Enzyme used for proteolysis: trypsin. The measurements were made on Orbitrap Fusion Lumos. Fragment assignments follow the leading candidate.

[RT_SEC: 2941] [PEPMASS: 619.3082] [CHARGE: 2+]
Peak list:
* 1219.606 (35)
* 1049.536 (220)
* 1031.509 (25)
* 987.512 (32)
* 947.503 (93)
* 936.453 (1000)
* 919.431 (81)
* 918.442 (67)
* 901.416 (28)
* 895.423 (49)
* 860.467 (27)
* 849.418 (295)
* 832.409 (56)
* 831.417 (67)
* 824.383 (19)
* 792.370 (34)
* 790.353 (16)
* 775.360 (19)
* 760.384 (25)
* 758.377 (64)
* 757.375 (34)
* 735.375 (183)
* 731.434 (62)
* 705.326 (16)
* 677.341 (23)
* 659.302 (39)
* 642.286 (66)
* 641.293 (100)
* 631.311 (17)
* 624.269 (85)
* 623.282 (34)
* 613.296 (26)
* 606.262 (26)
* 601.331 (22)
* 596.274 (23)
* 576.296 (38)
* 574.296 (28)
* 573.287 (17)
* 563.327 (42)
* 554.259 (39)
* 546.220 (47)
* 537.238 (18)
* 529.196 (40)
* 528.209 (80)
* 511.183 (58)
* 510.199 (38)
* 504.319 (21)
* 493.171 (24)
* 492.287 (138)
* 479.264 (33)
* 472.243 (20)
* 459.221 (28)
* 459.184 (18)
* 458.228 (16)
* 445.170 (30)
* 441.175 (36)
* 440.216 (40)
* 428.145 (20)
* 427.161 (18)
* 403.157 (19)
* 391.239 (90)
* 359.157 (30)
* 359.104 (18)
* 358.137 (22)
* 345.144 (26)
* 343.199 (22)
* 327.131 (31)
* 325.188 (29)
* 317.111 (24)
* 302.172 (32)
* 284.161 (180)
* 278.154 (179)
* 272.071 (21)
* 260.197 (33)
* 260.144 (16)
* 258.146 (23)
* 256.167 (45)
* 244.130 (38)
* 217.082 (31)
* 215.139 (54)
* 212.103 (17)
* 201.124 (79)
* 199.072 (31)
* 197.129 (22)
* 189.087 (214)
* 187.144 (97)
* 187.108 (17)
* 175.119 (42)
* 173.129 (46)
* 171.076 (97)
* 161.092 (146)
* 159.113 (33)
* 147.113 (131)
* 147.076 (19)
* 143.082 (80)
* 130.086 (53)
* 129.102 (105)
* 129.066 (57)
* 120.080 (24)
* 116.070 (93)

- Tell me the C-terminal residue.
  K (lysine).

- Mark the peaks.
  - internal GA, 129.066
- y1-H2O, 129.102
- y1-NH3, 130.086
- y1, 147.113
- a2, 161.092
- b2-H2O, 171.076
- internal IS-CO, 173.129
- internal TI-CO, 187.144
- b2, 189.087
- internal TI-H2O, 197.129
- internal IS, 201.124
- internal TI, 215.139
- y2-H2O, 260.144
- y2, 278.154
- b3-H2O, 284.161
- b3, 302.172
- internal SND, 317.111
- internal GATI, 343.199
- internal DGAT, 345.144
- internal NDGA, 358.137
- y3, 391.239
- y4, 492.287
- y5, 563.327
- y7, 735.375
- y8, 849.418
- y9-H2O, 918.442
- y9-NH3, 919.431
- y9, 936.453
- y10, 1049.536

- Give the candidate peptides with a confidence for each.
  STISNDGATIMK (99%)

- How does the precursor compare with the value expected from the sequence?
  The calculated m/z is 619.3083, so the error is -0.1 ppm.

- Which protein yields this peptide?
  T-complex protein 1 subunit eta (g.26157, A0A1B6F0B1, Cuerna arida), residues 55 to 66.

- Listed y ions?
  y1, y2, y3, y4, y5, y7, y8, y9 and y10.

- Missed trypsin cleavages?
  Missed sites: 0.